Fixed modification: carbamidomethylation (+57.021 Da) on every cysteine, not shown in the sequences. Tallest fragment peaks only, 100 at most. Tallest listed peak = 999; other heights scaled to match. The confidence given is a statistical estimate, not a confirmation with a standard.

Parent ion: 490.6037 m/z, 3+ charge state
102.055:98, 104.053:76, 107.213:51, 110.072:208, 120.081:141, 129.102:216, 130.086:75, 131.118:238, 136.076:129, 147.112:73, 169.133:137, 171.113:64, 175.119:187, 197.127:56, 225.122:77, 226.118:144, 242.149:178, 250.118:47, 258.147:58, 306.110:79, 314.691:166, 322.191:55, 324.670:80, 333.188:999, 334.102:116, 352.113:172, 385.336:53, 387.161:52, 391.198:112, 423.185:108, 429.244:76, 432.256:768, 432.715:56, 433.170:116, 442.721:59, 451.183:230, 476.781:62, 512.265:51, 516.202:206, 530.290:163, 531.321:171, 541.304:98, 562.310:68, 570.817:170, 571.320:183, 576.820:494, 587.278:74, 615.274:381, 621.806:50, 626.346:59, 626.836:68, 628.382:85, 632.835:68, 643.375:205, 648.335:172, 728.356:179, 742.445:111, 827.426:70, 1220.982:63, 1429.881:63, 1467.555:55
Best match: RDDEVIVLTGKD[Dehydrated]K (confidence 90%)
Molecular formula: C63H108N18O22
Calculated mass: 1468.7886 Da
Matched intensity: 25%
Bond coverage: 8 of 12
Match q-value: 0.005
Precursor neutral mass: 1468.789 Da
Residues the ladder does not order: R1-D3, G10-D12
Interpreted peaks: y1 at 147.112, y4 at 429.244, y5 at 530.290, y6 at 643.375, y6++ at 322.191, y7 at 742.445, b3 at 387.161, b4 at 516.202, b5 at 615.274, b6 at 728.356, b7 at 827.426, y1-H2O at 129.102, y1-NH3 at 130.086, y2-H2O at 226.118, y6-NH3 at 626.346, a5 at 587.278, immonium E at 102.055

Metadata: Protease used: trypsin. Mass spectrometer: Q Exactive. Fragmentation method: HCD.